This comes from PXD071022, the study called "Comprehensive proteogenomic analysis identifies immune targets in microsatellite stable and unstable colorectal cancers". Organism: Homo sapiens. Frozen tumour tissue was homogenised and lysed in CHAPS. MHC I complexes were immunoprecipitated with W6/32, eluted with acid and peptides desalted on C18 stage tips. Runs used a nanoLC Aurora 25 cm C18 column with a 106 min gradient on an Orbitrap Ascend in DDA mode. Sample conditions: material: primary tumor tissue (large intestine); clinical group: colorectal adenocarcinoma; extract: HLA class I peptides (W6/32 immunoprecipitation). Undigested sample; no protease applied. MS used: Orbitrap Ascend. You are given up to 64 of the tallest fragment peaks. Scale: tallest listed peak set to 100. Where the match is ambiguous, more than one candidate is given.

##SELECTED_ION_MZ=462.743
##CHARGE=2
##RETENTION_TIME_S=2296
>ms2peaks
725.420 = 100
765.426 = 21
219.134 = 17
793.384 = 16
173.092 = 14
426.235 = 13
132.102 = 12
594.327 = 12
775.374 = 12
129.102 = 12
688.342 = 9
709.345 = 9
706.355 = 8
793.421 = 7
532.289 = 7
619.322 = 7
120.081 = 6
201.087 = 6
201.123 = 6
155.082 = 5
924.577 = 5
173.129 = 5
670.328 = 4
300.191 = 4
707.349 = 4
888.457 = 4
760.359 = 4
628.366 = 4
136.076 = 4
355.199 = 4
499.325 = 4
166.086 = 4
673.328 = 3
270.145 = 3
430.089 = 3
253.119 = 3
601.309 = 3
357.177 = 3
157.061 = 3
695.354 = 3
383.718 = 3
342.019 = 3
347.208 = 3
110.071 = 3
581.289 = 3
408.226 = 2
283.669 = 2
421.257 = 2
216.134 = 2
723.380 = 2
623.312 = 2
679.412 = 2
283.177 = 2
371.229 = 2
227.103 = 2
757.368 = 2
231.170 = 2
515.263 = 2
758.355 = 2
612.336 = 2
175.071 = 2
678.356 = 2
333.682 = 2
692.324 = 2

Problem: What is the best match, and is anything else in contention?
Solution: KAFGQSSSL
Estimated probability: 95%
Other candidates: none close

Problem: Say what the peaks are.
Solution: imm(F) = 120.081; y1 = 132.102; y2-H2O = 201.123; y2 = 219.134; b3 = 347.208; b5-NH3 = 515.263; b5 = 532.289; b6-H2O = 601.309; b6 = 619.322; a7 = 678.356; b7-H2O = 688.342; b7 = 706.355; b8-H2O = 775.374; b8 = 793.384
Looks chimeric with: AEPEKAPAL, 2+, precursor 463.25. Ions: b2 = 201.087; y3 = 300.191; y4 = 371.229; y5 = 499.325; y6 = 628.366; y7 = 725.420